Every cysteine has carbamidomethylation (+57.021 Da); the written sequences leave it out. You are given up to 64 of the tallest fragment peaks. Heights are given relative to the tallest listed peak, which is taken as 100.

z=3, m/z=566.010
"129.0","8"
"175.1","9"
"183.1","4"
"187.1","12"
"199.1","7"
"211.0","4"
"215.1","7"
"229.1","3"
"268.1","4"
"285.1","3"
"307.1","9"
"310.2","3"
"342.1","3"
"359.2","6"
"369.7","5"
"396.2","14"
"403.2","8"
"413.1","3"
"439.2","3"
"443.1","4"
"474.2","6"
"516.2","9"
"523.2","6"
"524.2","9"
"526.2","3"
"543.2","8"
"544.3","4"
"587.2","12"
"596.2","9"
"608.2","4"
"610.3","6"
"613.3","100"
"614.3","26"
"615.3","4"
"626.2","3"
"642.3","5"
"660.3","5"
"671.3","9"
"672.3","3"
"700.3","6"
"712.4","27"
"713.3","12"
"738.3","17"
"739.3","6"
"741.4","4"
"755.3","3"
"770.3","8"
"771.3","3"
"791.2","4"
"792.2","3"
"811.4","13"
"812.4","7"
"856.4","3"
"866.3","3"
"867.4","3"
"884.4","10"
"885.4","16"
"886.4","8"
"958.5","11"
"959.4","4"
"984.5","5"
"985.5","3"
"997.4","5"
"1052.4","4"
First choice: TLKPGLQFVVPLVER - firm, 99%
Molecular formula: C80H134N20O20; Theoretical neutral mass: 1695.0083 Da; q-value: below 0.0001; Neutral mass: 1695.008 Da; Residues the ladder does not order: T1-L2, K3-L6, V13-E14
Marked peaks:
"129.0","8" [unknown]
"175.1","9" [y1]
"183.1","4" [unknown]
"187.1","12" [a2]
"199.1","7" [unknown]
"211.0","4" [unknown]
"215.1","7" [b2]
"229.1","3" [unknown]
"268.1","4" [unknown]
"285.1","3" [unknown]
"307.1","9" [y5²⁺]
"310.2","3" [unknown]
"342.1","3" [unknown]
"359.2","6" [unknown]
"369.7","5" [b7²⁺]
"396.2","14" [unknown]
"403.2","8" [y3]
"413.1","3" [unknown]
"439.2","3" [unknown]
"443.1","4" [unknown]
"474.2","6" [unknown]
"516.2","9" [y4]
"523.2","6" [unknown]
"524.2","9" [unknown]
"526.2","3" [unknown]
"543.2","8" [unknown]
"544.3","4" [unknown]
"587.2","12" [unknown]
"596.2","9" [y5-NH3]
"608.2","4" [unknown]
"610.3","6" [b6]
"613.3","100" [y5]
"614.3","26" [y5 iso1]
"615.3","4" [unknown]
"626.2","3" [unknown]
"642.3","5" [unknown]
"660.3","5" [unknown]
"671.3","9" [unknown]
"672.3","3" [unknown]
"700.3","6" [unknown]
"712.4","27" [y6]
"713.3","12" [y6 iso1]
"738.3","17" [b7]
"739.3","6" [b7 iso1]
"741.4","4" [y13²⁺]
"755.3","3" [unknown]
"770.3","8" [unknown]
"771.3","3" [unknown]
"791.2","4" [unknown]
"792.2","3" [unknown]
"811.4","13" [y7]
"812.4","7" [y7 iso1]
"856.4","3" [unknown]
"866.3","3" [unknown]
"867.4","3" [b8-H2O]
"884.4","10" [unknown]
"885.4","16" [b8]
"886.4","8" [b8 iso1]
"958.5","11" [y8]
"959.4","4" [y8 iso1]
"984.5","5" [b9]
"985.5","3" [b9 iso1]
"997.4","5" [unknown]
"1052.4","4" [unknown]

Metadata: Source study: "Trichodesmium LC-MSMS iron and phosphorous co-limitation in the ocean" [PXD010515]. The analysed material came from Trichodesmium erythraeum IMS101. Recorded for this sample: strain: IMS101. Protein cleavage by trypsin. Recorded on Orbitrap Fusion. Fragment masses are of low resolution, good to about 0.5 m/z.